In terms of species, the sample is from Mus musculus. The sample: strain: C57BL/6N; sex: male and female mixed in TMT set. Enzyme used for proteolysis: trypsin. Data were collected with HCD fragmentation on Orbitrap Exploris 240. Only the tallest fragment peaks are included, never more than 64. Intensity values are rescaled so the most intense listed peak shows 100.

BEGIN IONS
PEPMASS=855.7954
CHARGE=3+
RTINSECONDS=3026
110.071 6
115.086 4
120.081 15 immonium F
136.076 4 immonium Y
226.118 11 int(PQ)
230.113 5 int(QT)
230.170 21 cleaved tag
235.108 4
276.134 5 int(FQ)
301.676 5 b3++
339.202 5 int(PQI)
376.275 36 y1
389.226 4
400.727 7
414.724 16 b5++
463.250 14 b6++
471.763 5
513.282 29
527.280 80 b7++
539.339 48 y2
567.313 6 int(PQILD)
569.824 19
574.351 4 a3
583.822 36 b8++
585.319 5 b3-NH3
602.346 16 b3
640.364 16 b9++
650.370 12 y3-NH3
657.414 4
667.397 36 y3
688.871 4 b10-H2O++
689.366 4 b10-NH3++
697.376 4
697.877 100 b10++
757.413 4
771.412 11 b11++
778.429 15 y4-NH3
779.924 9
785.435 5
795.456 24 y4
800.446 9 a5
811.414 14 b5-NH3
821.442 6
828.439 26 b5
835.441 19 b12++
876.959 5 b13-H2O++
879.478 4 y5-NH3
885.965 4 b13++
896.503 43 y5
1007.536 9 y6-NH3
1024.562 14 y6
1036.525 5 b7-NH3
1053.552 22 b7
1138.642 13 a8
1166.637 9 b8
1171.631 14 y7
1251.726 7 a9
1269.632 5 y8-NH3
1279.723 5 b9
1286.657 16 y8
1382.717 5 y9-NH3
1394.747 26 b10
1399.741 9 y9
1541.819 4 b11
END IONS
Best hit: (tmt)-RSEPEPQILDFQTQQYK(tmt)
Est. probability: 0.99
Modified residues: a TMT 6/10/11-plex tag on the N-terminus and a TMT 6/10/11-plex tag on K17
Monoisotopic mass: 2564.3640 Da
Order not fixed by the main ion series: R1-E3, P4-E5